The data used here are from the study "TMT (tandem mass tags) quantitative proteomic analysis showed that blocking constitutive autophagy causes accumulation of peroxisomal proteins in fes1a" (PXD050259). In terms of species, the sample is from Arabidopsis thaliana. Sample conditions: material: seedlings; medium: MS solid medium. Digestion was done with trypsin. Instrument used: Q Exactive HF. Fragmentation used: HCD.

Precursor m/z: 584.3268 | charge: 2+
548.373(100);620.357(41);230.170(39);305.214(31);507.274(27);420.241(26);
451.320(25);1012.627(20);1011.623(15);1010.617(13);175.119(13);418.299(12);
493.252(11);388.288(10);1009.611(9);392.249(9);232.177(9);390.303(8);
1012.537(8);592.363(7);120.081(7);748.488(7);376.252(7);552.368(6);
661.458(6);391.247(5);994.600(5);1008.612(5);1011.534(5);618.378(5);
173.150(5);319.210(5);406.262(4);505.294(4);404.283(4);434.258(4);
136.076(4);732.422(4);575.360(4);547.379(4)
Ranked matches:
#1 [+304.2071]-VAAEGFNR, 90%
Formula: C45[13C]7H83N13[15N]2O15; Intensity explained: 13%; Backbone bonds with an ion: 4 of 7; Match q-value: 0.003
Interpreted peaks: 120.081 F immonium; 175.119 y1; 305.214 whole tag; 404.283 b1; 493.252 y4; 732.422 b5